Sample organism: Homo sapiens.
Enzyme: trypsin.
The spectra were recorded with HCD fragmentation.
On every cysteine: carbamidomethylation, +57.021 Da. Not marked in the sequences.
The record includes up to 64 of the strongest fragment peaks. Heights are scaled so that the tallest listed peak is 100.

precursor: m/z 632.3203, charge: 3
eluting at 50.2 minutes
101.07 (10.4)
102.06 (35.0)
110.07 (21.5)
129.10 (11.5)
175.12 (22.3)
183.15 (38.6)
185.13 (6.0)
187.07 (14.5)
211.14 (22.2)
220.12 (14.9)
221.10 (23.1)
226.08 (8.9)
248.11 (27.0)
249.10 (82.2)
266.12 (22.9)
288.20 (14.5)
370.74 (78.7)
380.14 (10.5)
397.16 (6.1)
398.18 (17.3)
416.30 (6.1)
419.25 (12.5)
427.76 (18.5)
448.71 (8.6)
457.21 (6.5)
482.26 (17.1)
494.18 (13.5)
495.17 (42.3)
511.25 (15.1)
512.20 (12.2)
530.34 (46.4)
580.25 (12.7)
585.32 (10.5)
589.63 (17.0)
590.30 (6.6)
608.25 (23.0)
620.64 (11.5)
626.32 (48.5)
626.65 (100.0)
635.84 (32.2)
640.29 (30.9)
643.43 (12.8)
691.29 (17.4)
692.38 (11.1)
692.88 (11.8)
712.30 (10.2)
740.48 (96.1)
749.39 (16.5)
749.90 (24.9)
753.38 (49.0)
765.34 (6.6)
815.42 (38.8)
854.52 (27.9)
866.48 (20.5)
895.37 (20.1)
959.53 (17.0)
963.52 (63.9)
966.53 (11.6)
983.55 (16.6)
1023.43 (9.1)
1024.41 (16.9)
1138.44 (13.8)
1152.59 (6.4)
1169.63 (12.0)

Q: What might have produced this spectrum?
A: QHMDITGEENPLNKLR
Reliability: confident

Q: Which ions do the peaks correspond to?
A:
175.12: y(1)
288.20: y(2)
416.30: y(3)
530.34: y(4)
643.43: y(5)
740.48: y(6)
370.74: y(6)++
854.52: y(7)
427.76: y(7)++
983.55: y(8)
1169.63: y(10)
585.32: y(10)++
635.84: y(11)++
692.38: y(12)++
749.90: y(13)++
815.42: y(14)++
589.63: y(15)+++
266.12: b(2)
397.16: b(3)
419.25: y(7)-NH3++
966.53: y(8)-NH3
1152.59: y(10)-NH3
248.11: b(2)-H2O
249.10: b(2)-NH3
380.14: b(3)-NH3
494.18: b(4)-H2O
495.17: b(4)-NH3
608.25: b(5)-NH3
765.34: b(7)-H2O
895.37: b(8)-NH3
1023.43: b(9)-H2O
1024.41: b(9)-NH3
1138.44: b(10)-NH3
101.07: a(1)
626.32: precursor-H2O+++
626.65: precursor-NH3+++
183.15: internal-PL-CO
187.07: internal-GE
211.14: internal-PL
102.06: immonium E
110.07: immonium H
692.88: y(12)++ isotope